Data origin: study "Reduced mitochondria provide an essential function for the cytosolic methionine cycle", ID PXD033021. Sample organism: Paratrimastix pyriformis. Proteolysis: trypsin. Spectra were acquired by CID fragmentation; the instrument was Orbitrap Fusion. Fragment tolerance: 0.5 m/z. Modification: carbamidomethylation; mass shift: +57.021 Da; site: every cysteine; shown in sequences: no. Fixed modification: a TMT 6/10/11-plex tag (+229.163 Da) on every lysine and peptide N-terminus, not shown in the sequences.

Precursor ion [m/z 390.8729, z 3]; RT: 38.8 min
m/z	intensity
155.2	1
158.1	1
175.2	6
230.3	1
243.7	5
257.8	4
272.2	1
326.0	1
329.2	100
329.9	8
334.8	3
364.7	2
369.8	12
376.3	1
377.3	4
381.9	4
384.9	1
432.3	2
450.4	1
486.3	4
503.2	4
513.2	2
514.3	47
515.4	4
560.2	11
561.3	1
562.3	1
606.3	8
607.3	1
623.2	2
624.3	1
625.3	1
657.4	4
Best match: FHPGACPR, 0.99
Mods: only the fixed ones
Formula: C49[13C]4H80N15[15N]O12S
Calculated mass: 1169.5967 Da
Error: +0.2 ppm
Bonds covered: 6 of 7
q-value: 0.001
Protein match: Aladin (PAPYR_3242, A0ABQ8UN41)
Residues: 771-778
Precursor neutral mass: 1169.597 Da
Stretches of unproven order: C6-P7
Annotated peaks: y1+ (175.2), b2++ (257.8), y6++ (329.2), b4++ (334.8), b1+ (377.3), y3+ (432.3), y4+ (503.2), b2+ (514.3), b2+ isotope (515.4), y5+ (560.2), y5+ isotope (561.3), y6+ (657.4)